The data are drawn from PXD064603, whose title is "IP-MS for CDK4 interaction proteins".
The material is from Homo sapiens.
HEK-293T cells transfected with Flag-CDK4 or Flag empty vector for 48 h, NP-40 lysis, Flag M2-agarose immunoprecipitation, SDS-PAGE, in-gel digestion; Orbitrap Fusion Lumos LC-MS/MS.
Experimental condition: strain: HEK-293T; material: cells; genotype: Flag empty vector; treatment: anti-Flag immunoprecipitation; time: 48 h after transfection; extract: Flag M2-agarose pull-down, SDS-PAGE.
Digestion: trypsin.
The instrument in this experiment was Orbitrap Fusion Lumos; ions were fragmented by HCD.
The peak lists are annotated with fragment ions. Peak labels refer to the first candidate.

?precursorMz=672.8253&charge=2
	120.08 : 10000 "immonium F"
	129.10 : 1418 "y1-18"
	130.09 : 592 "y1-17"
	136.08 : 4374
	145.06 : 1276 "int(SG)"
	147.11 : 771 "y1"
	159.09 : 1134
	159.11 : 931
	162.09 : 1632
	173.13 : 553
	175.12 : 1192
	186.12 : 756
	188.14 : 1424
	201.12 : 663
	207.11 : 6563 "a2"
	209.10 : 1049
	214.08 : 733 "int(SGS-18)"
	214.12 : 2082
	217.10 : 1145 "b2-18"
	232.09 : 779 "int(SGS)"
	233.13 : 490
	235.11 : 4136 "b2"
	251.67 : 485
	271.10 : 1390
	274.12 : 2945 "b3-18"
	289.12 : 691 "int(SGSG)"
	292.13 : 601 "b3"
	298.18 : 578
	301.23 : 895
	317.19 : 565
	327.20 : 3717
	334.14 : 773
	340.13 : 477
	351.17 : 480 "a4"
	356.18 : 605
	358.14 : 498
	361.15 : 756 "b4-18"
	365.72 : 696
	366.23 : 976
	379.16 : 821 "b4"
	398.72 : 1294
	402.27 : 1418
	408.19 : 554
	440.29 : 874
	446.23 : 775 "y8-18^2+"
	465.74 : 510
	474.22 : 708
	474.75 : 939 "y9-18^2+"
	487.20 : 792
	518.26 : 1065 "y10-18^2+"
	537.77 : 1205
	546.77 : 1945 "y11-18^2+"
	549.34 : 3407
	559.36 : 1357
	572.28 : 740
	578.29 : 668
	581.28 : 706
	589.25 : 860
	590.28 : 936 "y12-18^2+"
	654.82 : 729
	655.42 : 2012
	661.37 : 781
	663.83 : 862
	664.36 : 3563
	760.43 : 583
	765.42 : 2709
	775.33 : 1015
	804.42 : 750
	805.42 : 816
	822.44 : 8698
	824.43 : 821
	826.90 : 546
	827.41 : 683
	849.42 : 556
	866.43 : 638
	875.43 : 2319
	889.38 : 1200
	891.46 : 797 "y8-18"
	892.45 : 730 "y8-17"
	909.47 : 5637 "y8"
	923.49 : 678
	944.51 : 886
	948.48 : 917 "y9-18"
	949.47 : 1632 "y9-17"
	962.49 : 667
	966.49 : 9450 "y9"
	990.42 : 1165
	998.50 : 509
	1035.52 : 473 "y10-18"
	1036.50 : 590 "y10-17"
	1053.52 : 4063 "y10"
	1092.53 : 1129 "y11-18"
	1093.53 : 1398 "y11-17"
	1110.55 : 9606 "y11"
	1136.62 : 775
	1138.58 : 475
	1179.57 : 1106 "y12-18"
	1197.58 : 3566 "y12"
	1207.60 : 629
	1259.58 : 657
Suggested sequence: FSGSGAGTD[+57.0215]FTLK (65%); alternatively something unlisted (35%)
Observed mass: 1343.636 Da